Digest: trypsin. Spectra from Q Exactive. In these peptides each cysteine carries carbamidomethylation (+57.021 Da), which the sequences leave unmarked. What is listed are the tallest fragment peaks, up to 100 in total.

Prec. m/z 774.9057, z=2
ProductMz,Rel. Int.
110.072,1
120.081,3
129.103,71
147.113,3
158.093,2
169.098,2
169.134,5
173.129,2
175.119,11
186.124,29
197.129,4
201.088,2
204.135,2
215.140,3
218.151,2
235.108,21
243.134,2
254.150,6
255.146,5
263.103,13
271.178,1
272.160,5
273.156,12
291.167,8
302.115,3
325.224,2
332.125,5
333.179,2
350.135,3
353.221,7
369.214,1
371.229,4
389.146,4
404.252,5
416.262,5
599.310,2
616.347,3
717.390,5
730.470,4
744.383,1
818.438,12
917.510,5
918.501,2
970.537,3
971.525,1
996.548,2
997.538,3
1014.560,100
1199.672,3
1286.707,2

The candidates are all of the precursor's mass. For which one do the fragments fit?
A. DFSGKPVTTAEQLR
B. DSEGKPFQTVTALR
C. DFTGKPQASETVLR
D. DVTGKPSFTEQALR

Candidate A.

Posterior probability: 99%
Matched peaks: 120.081: imm F, 158.093: y1-NH3, 169.134: int. PV-CO, 175.119: y1, 186.124: int. GK, 197.129: int. PV, 201.088: int. AE, 235.108: a2, 255.146: int. SGK-H2O, 263.103: b2, 271.178: y2-NH3, 273.156: int. SGK, 325.224: int. KPV, 332.125: b3-H2O, 350.135: b3, 389.146: b4-H2O, 416.262: y3, 599.310: y5-NH3, 616.347: y5, 717.390: y6, 818.438: y7, 917.510: y8, 996.548: y9-H2O, 997.538: y9-NH3, 1014.560: y9, 1199.672: y11, 1286.707: y12